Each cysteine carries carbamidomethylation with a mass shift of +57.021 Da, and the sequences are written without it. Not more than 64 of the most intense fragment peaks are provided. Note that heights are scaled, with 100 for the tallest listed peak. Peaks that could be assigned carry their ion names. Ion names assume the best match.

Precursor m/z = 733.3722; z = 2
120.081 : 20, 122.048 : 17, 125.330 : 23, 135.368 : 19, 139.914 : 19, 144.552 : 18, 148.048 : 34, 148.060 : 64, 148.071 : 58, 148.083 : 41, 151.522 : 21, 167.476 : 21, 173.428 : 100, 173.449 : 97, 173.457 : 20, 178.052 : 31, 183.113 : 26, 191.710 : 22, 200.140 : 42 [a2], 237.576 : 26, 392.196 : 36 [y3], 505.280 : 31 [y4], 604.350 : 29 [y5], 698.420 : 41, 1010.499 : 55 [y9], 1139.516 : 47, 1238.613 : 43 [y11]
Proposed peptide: QVVEGGYEVLNMK
Match probability: 90%
Molecular formula: C64H104N16O21S
Intensity explained: 24%
Bonds covered: 5 of 12
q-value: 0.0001
Neutral mass: 1464.730 Da
Stretches of unproven order: Q1-V2, V3-E4, G5-E8, N11-K13

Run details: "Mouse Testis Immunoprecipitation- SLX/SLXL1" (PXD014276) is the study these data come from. In terms of species, the sample is from Mus musculus. Immunoprecipitation of SLX/SLXL1 from mouse testis lysate followed by mass spectrometry. Testes from wild type, Slx knockout, Slxl1 knockout and double knockout males were compared to identify interacting proteins. Protease used: trypsin. Fragmentation was done with HCD.